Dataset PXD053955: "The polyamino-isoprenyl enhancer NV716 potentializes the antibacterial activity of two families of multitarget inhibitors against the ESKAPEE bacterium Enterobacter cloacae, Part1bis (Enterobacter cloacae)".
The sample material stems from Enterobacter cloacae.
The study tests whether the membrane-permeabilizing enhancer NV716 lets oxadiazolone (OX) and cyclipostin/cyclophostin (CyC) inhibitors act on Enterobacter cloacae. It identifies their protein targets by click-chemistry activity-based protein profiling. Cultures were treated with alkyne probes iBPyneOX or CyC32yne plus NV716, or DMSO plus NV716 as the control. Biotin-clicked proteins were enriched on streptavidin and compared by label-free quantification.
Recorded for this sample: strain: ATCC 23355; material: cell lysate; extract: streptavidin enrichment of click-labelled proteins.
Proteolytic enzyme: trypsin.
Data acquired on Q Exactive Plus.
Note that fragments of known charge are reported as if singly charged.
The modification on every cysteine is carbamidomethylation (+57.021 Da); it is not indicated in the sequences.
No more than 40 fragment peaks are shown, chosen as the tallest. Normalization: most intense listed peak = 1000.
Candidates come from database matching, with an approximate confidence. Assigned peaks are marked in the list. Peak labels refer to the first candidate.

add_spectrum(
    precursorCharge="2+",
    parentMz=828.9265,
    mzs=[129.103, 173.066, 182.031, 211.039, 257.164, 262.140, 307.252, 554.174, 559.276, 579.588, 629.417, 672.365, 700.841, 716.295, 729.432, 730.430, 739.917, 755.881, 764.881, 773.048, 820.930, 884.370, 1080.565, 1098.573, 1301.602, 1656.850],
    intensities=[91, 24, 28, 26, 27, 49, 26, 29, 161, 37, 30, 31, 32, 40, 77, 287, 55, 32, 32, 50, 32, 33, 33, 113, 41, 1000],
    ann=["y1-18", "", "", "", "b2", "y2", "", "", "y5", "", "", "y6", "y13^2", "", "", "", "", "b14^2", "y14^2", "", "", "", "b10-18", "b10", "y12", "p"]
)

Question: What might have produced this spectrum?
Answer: KQVEEAGDKLPAEDK
Reliability: high

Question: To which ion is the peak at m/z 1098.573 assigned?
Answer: The annotation at m/z 1098.573 is b10, which stands for the first 10 residues (KQVEEAGDKL), charge 1+.

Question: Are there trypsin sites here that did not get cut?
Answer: Missed after K1 and K9; count 2.